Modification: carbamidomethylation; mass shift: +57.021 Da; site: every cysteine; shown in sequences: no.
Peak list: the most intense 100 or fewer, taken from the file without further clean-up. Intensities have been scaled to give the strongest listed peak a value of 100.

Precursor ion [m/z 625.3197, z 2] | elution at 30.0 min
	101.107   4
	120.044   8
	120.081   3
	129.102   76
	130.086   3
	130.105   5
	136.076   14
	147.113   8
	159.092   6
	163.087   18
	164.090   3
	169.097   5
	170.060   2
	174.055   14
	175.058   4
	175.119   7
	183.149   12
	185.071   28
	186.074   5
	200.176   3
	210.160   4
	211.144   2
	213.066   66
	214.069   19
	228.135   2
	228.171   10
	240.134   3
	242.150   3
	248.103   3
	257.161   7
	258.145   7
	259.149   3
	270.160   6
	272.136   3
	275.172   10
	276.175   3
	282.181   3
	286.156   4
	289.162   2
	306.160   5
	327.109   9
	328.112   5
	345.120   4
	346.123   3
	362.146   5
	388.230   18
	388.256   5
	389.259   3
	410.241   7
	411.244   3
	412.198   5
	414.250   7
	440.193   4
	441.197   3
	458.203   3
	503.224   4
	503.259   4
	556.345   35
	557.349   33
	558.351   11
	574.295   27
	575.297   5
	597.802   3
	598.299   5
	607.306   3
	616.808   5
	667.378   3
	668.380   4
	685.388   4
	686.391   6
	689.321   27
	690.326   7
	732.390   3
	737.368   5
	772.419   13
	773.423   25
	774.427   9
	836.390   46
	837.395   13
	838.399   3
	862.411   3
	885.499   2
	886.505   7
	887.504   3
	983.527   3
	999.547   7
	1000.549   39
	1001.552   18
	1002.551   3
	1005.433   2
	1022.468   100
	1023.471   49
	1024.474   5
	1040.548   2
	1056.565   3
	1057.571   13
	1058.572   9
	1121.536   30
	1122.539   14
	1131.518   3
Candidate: KVWFDADVNR 99%
Mods: none
Elemental formula: C57H84N16O16
Precursor error: -0.2 ppm
Bonds covered: 9 of 9
Fragment assignments: {"175.12": "y1 +R", "289.16": "y2 +N", "388.23": "y3 +V", "503.26": "y4 +D", "574.30": "y5 +A", "689.32": "y6 +D", "836.39": "y7 +F", "1022.47": "y8 +W", "1121.54": "y9 +V", "228.17": "b2 +KV", "414.25": "b3 +W", "862.41": "b7", "272.14": "y2-NH3", "1005.43": "y8-NH3", "503.22": "y8-NH3++", "210.16": "b2-H2O", "211.14": "b2-NH3", "101.11": "a1", "200.18": "a2", "616.81": "prec-NH3++", "120.08": "immonium F", "159.09": "immonium W", "575.30": "y5 isotope", "690.33": "y6 isotope", "837.40": "y7 isotope", "838.40": "y7 2nd isotope", "1023.47": "y8 isotope", "1024.47": "y8 2nd isotope", "1122.54": "y9 isotope"}

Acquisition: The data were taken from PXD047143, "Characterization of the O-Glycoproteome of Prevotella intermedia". The sample material stems from Prevotella intermedia ATCC 25611 = DSM 20706. The sample: strain: ATCC 25611. Digestion: trypsin. Run on Orbitrap Fusion Lumos.